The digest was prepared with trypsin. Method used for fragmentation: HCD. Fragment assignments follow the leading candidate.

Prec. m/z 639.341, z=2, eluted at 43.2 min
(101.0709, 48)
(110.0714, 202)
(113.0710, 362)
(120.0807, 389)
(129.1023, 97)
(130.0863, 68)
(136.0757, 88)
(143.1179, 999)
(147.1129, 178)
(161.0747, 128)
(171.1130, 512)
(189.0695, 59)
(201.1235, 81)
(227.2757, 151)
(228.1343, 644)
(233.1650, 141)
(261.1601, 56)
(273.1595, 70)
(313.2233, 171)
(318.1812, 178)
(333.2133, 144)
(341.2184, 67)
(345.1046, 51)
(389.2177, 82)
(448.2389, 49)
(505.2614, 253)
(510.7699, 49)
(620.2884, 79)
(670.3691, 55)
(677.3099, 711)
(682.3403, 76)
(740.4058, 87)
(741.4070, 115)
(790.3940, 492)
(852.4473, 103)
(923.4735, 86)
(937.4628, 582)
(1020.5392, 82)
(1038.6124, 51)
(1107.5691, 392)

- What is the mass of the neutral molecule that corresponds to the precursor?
  From (m/z − 1.00728) × 2 we get 1276.667 Da.

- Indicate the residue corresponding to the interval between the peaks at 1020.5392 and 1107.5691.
  The match is serine (S): gap 87.0299, residue mass 87.0320.

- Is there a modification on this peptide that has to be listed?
  No, there is none to report.

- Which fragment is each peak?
  147.1129 y1; 682.3403 y6; 852.4473 y8; 1020.5392 y10; 510.7699 y10^2; 1107.5691 y11; 171.1130 b2; 129.1023 y1-H2O; 130.0863 y1-NH3; 143.1179 a2; 120.0807 immonium F

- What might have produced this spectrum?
  GISPAGLATSFEK, confident, 99%